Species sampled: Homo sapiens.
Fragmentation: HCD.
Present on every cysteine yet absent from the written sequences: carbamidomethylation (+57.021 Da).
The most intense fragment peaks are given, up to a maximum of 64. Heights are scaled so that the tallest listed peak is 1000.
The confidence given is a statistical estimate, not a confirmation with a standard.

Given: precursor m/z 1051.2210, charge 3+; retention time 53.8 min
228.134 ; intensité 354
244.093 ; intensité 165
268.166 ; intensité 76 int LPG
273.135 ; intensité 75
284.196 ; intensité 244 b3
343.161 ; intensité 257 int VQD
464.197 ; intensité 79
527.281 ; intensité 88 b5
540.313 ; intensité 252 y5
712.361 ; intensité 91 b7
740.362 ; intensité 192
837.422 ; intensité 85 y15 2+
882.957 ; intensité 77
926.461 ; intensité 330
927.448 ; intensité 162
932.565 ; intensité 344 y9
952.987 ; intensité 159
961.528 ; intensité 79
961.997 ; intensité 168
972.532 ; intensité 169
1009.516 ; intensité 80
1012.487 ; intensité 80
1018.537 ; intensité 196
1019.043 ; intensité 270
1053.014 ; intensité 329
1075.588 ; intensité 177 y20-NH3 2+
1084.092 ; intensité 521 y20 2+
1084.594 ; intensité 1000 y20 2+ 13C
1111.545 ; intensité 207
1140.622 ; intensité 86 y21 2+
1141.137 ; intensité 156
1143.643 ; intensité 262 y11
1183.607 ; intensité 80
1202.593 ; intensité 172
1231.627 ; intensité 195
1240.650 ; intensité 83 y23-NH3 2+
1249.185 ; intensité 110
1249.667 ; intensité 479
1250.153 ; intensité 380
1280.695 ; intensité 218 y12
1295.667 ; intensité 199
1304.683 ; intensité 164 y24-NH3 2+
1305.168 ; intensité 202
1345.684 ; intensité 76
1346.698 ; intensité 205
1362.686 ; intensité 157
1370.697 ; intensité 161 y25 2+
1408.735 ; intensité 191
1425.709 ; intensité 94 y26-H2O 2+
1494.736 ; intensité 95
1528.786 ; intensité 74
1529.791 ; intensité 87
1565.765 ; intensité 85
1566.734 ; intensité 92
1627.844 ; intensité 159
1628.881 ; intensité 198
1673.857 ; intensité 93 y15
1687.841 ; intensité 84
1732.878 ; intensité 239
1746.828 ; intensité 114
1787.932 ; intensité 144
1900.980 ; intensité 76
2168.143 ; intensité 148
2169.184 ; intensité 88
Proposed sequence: AIVQDQGCLPGLILFMDHPNPPVVHSALL
Conf.: probable, 90%
Lower-ranked matches: n/a
Molecular formula: C143H227N37O39S2
Intensity explained: 37%
Taxon: Homo sapiens
Stretches of unproven order: A1-V3, Q6-G7, P10-L14, F15-D17, P19-N20, P21-V24, H25-L29